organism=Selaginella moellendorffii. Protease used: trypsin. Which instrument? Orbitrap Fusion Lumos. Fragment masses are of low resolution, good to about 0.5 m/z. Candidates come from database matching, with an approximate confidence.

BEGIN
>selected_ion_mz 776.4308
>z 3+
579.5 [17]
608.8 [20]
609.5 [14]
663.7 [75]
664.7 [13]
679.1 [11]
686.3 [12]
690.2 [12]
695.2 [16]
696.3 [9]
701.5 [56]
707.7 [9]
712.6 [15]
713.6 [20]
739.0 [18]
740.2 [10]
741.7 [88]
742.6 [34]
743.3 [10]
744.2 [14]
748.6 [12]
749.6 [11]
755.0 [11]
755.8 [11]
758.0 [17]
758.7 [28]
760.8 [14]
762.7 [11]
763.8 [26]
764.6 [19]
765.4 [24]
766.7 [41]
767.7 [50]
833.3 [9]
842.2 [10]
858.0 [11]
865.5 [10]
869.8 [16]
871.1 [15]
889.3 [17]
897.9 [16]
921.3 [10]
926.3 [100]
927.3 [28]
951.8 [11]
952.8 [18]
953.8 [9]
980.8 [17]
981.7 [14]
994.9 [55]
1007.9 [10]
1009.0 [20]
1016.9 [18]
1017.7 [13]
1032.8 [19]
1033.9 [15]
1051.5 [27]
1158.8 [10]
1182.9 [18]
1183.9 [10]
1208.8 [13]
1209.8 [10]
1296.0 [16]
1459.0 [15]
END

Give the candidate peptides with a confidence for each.
LLLHGEQYVEIYKPLPTSAR
ID confidence: 99%

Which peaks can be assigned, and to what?
663.7: b(6); 664.7: b(6) iso1; 701.5: y(18)(3+); 741.7: y(7); 742.6: y(7) iso1; 833.3: y(14)(2+); 869.8: y(8); 897.9: y(15)(2+); 926.3: y(16)(2+); 994.9: y(17)(2+); 1032.8: y(9); 1033.9: y(9) iso1; 1051.5: y(18)(2+); 1182.9: b(10); 1183.9: b(10) iso1; 1296.0: b(11); 1459.0: b(12)

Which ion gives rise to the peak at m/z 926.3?
m/z 926.3, ion y(16)(2+), the last 16 residues (GEQYVEIYKPLPTSAR), charge 2+.

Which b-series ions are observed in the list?
b6, b10, b11 and b12.

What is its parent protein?
Uncharacterized protein (SELMODRAFT_175507, D8RYW5), residues 97 to 116 (shared; other genes: 1).

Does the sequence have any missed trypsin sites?
There are none.